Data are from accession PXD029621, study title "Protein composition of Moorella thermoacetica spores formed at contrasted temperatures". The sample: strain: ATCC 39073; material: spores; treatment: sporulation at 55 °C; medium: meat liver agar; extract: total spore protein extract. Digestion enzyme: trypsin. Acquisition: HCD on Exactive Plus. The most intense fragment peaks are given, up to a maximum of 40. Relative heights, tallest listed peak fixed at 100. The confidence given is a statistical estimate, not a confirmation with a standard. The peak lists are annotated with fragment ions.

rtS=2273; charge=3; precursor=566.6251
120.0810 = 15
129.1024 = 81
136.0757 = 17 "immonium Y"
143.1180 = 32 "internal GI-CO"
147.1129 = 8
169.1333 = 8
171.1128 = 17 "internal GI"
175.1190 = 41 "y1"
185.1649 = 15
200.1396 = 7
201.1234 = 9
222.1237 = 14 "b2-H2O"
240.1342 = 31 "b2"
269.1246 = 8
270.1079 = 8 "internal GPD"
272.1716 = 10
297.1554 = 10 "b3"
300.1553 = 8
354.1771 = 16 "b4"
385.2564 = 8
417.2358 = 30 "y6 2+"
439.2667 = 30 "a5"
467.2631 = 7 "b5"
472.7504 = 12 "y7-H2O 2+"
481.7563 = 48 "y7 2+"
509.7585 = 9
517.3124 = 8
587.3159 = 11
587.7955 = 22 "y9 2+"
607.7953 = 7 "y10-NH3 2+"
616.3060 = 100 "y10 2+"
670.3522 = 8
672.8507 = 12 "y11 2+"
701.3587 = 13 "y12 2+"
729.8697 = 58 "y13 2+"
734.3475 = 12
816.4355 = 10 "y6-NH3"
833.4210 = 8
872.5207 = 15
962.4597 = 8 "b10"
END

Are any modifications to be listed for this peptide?
Yes. The peptide carries the following: cyclisation to pyroglutamate on the N-terminus.

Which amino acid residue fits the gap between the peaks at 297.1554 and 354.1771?
The interval measures 57.0217 and matches glycine (G), residue mass 57.0215.

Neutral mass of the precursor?
Applying (m/z − 1.00728) × 3 yields 1696.853 Da.

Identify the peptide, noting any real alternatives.
(-17.03)-QKGGIGPDEPYRLER, probability 0.99

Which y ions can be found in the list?
y1, y6, y7, y9, y10, y11, y12 and y13.

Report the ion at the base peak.
Identity of m/z 616.3060: y10 2+ - the last 10 residues (GPDEPYRLER), charge 2+.